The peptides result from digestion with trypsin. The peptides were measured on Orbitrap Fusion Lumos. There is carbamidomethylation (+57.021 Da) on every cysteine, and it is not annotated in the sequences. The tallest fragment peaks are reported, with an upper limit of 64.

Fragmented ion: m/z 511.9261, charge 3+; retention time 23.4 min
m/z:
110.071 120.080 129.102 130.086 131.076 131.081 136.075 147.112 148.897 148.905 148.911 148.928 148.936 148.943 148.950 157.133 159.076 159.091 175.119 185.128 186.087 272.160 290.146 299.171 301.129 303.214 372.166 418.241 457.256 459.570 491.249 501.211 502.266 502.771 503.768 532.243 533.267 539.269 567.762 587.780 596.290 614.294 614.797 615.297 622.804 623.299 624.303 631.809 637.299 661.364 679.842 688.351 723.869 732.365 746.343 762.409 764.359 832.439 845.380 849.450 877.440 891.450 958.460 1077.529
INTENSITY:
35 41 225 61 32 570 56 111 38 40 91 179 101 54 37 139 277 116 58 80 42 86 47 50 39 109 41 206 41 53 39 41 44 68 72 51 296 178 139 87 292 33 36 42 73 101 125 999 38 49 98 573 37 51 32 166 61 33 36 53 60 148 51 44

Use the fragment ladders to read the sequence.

Given a precursor m/z of 511.9261 and a charge of 3+, the neutral mass equals 1532.756 Da.

The y-ion series, read from the C-terminus, with a start of 19.018 (water plus a proton):
y1 147.112: +128.094 = K
y2 303.214: +156.102 = R
y3 418.241: +115.027 = D
y4 533.267: +115.026 = tentatively D
y5 661.364: +128.097 = K
y6 762.409: +101.045 = T
y7 891.450: +129.041 = E
y8 1077.529: +186.079 = W
Whole peptide (MH+) minus the last y ion: 456.23 = an unassigned stretch

From the N-terminus, the b series, with one proton (1.007) as its origin:
b2 159.076: +158.069 = a gap that fits A + S, or G + T (order open)
b3 272.160: +113.084 = L/I

Between the cleavages of b 272.160 and y 1077.529, by the precursor mass: 185.08 = a gap that fits A + N, or G + Q (order open)

These steps get as far as <158.069>L<185.08>WETK<115.026>DRK, leaving the gaps open. Read L as L or I.

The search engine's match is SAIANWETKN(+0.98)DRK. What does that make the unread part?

Gap 158.069 -> SA (158.069)
Gap 185.08 -> AN (185.080)
Gap 115.026 -> N(+0.98) (115.027)
Peptide mass: 1532.758 Da (calculated).

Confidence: secure
Fragment assignments: y1 (147.112) | y2 (303.214) | y3 (418.241) | y4 (533.267) | y5 (661.364) | y6 (762.409) | y7 (891.450) | y8 (1077.529) | y8²⁺ (539.269) | y9²⁺ (596.290) | y10²⁺ (631.809) | y11²⁺ (688.351) | y12²⁺ (723.869) | b2 (159.076) | b3 (272.160) | y1-H2O (129.102) | y1-NH3 (130.086) | y9-NH3²⁺ (587.780) | y10-H2O²⁺ (622.804) | y10-NH3²⁺ (623.299) | y11-NH3²⁺ (679.842) | a2 (131.081) | internal AI-CO (157.133) | internal AI (185.128) | internal AN (186.087) | internal IAN (299.171) | internal NW (301.129) | internal ANW (372.166) | internal ANWE (501.211) | imm(W) (159.091)